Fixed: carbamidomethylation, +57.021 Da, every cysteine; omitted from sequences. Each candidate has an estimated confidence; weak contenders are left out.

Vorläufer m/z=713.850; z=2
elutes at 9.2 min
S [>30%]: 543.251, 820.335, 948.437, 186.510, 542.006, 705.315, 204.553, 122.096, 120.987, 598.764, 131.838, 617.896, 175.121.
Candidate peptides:
  IVEHKDASDQER [0.90]
Molecular formula: C58H95N19O23
Explained intensity: 57%
Bonds covered: 5 of 11
Protein match: Bifunctional protein GlmU (glmU, A0ABM5M3B8)
Species: Bacillus atrophaeus
Order not shown by the fragments: I1-E3, A7-E11
Peak annotations: 175.12 (y1), 543.25 (y9(2+)), 598.76 (y10-18(2+)), 705.32 (y6), 820.34 (y7), 948.44 (y8)

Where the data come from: Organism(s): Bacillus atrophaeus ATCC 9372. The sample: strain: ATCC 9372; material: spores; extract: SDS-PAGE single band, trypsin digest. enzyme=trypsin. Tandem mass spectra were obtained on Q Exactive HF.